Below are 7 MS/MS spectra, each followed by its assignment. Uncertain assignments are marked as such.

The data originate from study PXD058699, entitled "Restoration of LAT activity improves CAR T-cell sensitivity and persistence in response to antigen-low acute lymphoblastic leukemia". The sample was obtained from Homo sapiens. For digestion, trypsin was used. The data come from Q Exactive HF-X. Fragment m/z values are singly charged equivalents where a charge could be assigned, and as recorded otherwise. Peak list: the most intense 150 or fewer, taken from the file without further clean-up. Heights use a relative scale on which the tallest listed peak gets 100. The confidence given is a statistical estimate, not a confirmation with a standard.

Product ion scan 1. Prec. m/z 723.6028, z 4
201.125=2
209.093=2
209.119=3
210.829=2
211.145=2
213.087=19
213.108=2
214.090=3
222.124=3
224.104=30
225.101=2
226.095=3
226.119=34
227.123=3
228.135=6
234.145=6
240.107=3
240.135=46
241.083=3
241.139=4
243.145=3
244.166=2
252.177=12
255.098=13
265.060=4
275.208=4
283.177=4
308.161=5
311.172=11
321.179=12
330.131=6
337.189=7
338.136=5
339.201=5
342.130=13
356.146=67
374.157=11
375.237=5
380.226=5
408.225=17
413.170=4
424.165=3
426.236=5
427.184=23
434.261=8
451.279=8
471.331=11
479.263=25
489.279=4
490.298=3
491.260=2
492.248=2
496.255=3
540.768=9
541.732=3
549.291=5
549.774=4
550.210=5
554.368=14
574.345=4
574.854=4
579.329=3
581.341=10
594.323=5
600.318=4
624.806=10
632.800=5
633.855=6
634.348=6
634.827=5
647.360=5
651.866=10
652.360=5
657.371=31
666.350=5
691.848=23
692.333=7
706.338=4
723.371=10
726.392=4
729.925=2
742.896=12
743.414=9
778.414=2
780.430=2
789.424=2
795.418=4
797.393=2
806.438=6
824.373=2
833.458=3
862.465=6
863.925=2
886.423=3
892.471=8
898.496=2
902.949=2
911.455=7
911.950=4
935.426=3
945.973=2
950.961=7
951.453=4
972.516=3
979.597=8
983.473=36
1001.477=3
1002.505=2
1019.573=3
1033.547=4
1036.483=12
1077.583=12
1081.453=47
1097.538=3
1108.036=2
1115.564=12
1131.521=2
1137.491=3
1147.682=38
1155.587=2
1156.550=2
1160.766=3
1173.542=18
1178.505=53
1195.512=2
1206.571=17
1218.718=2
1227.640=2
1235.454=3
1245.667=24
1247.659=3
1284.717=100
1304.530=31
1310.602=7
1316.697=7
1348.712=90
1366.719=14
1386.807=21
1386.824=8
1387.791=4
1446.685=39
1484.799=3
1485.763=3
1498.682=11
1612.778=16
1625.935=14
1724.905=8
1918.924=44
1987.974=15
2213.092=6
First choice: LNKPQPQPS(ph)PLLSTHHTQEEDISSK
Probability correct: 90%
Fragment annotation:
234.145	y2
321.179	y3
434.261	y4
549.291	y5
935.426	y8
1036.483	y9
1173.542	y10
1310.602	y11
1498.682	y13
911.455	y16(2+)
228.135	b2
581.341	b5
209.119	y4-17(2+)
902.949	y16-17(2+)
945.973	y17-98(2+)
1987.974	y18-98
2213.092	y20-98
339.201	b3-17
789.424	b7-17
911.950	y16(2+)+i

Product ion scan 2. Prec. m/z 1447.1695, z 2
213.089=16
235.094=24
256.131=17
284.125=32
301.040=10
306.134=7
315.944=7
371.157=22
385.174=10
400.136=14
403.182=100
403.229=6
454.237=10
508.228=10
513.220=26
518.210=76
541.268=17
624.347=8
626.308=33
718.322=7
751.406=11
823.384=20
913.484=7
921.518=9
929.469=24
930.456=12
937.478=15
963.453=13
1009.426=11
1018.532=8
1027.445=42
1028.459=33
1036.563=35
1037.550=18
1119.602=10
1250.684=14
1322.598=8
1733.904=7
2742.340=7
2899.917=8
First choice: DPLQSPLWVTLGSSS(ph)PTESLTVDPASE
Probability correct: 55%
Other candidates: DPLQSPLWVTLGSS(ph)SPTESLTVDPASE - 10%; DPLQSPLWVTLGSSSPTES(ph)LTVDPASE - 10%; DPLQSPLWVTLGS(ph)SSPTESLTVDPASE - 5%; something unlisted - 20%
Fragment annotation (first sequence):
235.094	y2
306.134	y3
403.182	y4
518.210	y5
718.322	y7
213.089	b2
454.237	b4
541.268	b5
751.406	b7
937.478	b8
1036.563	b9
1250.684	b11
385.174	y4-18
1018.532	b9-18
1119.602	b10-18
256.131	internal PAS
284.125	internal DPA
371.157	internal DPAS

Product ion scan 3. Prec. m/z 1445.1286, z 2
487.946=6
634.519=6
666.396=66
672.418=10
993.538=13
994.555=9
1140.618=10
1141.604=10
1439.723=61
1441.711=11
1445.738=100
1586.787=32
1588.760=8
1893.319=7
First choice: TSFDQDS(ph)DVDIFPSDFPTEPPSLPR
Probability correct: 25%
Other candidates: TS(ph)FDQDSDVDIFPSDFPTEPPSLPR - 25%; T(ph)SFDQDSDVDIFPSDFPTEPPSLPR - 10%; something unlisted - 40%
Fragment annotation (first sequence):
666.396	y6
993.538	y9
1140.618	y10
1439.723	y13
1586.787	y14

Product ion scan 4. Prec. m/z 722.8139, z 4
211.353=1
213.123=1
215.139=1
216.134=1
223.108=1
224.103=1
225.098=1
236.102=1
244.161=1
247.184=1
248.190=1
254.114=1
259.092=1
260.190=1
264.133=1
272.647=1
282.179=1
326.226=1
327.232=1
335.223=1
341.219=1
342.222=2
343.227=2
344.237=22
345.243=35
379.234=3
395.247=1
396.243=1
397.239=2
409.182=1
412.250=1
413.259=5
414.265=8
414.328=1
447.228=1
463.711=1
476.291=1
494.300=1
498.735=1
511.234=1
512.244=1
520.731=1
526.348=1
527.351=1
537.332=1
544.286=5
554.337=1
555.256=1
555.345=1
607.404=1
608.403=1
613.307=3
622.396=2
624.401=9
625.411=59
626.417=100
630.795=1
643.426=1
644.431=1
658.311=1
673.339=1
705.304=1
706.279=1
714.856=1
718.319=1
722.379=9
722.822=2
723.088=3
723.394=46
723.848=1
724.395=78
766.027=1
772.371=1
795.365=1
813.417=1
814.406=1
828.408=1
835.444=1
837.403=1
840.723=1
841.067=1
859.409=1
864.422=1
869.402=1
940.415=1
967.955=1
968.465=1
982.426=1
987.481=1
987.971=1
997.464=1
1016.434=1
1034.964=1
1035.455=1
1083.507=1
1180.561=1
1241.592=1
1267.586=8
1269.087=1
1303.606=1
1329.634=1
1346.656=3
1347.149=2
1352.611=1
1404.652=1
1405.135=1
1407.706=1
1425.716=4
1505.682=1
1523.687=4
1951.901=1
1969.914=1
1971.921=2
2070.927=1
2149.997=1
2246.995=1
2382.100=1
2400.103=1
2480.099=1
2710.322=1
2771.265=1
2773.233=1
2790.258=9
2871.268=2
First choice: S(ph)PSHSSSNRPFTPPTSTGGSKS(ph)PGSAGR
Probability correct: 40%
Other candidates: something unlisted - 60%
Fragment annotation:
447.228	y5
544.286	y6
272.647	y6(2+)
463.711	y9(2+)
520.731	y11(2+)
1523.687	y16
2400.103	y24
1269.087	y25(2+)
264.133	y6-17(2+)
613.307	y7-98
705.304	y15-17(2+)
1425.716	y16-98
1505.682	y16-18
837.403	y18-98(2+)
2382.100	y24-18
1303.606	y26-18(2+)
1352.611	y27-17(2+)
254.114	b3-98
1267.586	b12-98
1951.901	b20-98
1016.434	b20-18(2+)
2246.995	b22-98
718.319	prec-18(4+)

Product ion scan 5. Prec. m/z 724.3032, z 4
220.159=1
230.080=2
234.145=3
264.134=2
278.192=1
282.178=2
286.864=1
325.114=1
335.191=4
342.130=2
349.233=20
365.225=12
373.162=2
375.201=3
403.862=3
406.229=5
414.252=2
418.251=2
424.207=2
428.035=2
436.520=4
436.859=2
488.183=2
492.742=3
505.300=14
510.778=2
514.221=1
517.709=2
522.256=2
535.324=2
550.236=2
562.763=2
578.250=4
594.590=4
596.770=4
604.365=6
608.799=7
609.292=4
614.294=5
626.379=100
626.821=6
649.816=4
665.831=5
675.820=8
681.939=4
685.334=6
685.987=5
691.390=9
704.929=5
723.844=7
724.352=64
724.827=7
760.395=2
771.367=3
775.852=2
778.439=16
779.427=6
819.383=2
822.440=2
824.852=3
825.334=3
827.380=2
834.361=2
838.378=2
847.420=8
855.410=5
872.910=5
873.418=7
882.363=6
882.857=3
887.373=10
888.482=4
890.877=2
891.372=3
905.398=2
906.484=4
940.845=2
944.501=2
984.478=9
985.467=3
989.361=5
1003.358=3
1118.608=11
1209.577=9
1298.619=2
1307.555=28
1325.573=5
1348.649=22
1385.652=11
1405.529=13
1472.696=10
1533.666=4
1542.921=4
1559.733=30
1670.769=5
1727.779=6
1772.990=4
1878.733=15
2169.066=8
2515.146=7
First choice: SSPHSTY(ph)YM(ox)GQSSSGGSIHSNLEQEK
Probability correct: 30%
Other candidates: SS(ph)PHSTYYM(ox)GQSSSGGSIHSNLEQEK - 20%; SSPHSTYY(ph)M(ox)GQSSSGGSIHSNLEQEK - 20%; SSPHS(ph)TYYM(ox)GQSSSGGSIHSNLEQEK - 5%; something unlisted - 25%
Fragment annotation (first sequence):
760.395	y6
847.420	y7
424.207	y7(2+)
984.478	y8
492.742	y8(2+)
1298.619	y12
649.816	y12(2+)
1385.652	y13
1472.696	y14
1559.733	y15
872.910	y17(2+)
1003.358	b8
771.367	y15-18(2+)
1670.769	y16-17
1727.779	y17-17
873.418	y17(2+)+i

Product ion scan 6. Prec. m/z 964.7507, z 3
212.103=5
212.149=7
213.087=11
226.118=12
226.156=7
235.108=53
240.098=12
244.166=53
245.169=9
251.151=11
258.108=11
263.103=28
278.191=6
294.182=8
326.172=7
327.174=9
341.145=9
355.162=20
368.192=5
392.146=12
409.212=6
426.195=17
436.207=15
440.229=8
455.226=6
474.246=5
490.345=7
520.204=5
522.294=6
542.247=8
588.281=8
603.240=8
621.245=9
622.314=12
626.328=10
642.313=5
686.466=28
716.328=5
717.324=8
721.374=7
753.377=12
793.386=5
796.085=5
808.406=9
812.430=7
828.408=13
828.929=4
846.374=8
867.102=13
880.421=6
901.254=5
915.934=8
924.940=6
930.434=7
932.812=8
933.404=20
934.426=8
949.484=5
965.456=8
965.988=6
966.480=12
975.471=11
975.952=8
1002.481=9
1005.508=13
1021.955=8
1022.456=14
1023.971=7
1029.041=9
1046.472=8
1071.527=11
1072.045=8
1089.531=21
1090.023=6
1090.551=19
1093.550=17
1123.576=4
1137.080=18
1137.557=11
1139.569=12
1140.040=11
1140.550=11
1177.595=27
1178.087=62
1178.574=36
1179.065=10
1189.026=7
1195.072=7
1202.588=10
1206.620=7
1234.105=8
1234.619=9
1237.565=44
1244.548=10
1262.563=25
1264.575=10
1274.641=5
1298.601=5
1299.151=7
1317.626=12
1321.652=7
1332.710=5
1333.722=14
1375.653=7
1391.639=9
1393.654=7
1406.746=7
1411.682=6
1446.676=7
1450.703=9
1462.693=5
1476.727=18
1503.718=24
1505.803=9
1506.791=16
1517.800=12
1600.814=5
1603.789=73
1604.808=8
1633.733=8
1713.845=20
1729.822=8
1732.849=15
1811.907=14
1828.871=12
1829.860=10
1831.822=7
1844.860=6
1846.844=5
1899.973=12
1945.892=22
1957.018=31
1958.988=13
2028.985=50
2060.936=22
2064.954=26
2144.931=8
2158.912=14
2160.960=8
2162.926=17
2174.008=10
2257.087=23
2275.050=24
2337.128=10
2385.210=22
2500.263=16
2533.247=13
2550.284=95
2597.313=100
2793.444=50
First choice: DFEQTLDTDST(ph)LEDLSGHSVSVSSDK
Probability correct: 45%
Other candidates: DFEQTLDTDS(ph)TLEDLSGHSVSVSSDK - 40%; DFEQTLDT(ph)DSTLEDLSGHSVSVSSDK - 10%
Fragment annotation (first sequence):
436.207	y4
622.314	y6
721.374	y7
808.406	y8
1002.481	y10
1089.531	y11
1202.588	y12
1317.626	y13
1446.676	y14
1022.456	y19(2+)
2158.912	y20
263.103	b2
392.146	b3
520.204	b4
621.245	b5
1071.527	y11-18
1729.822	y17-98
1844.860	y18-98
1945.892	y19-98
2060.936	y20-98
2174.008	y21-98
2275.050	y22-98
603.240	b5-18
716.328	b6-18
235.108	a2

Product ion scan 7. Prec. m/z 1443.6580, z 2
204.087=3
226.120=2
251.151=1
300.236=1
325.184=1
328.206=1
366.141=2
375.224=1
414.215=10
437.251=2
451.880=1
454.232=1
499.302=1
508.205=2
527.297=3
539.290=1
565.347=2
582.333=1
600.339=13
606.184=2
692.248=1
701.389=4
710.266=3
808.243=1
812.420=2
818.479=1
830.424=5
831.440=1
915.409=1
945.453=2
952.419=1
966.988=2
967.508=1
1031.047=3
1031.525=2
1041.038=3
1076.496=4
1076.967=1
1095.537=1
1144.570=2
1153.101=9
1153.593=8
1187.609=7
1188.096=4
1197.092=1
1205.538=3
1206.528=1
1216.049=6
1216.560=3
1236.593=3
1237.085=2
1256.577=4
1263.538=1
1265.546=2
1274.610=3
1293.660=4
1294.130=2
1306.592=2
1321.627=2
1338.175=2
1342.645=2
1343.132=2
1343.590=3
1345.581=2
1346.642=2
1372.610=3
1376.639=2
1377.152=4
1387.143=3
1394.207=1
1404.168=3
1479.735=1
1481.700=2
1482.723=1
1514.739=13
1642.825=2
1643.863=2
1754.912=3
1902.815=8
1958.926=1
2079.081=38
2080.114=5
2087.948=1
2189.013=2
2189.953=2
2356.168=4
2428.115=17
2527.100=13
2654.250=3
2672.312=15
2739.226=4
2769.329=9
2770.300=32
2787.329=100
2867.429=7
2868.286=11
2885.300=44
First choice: DSPDS(ph)PEPPNKKPLVEMDETPQVEK
Probability correct: 99%
Fragment annotation:
375.224	y3
600.339	y5
701.389	y6
830.424	y7
945.453	y8
1076.496	y9
1205.538	y10
1514.739	y13
1642.825	y14
2079.081	y18
1153.101	y20(2+)
1236.593	y21(2+)
1294.130	y22(2+)
1342.645	y23(2+)
808.243	b7
1256.577	b22(2+)
582.333	y5-18
812.420	y7-18
1031.047	y18-18(2+)
1031.525	y18-17(2+)
1144.570	y20-17(2+)
1187.609	y21-98(2+)
1293.660	y23-98(2+)
1377.152	y24-18(2+)
710.266	b7-98
1274.610	b12-98
1958.926	b18-98
2087.948	b19-98
2189.013	b20-98
1321.627	b24-98(2+)
437.251	internal PPNK
454.232	internal PQVE
565.347	internal PPNKK
606.184	internal PDS(ph)PE
1153.593	y20(2+)+i
1237.085	y21(2+)+i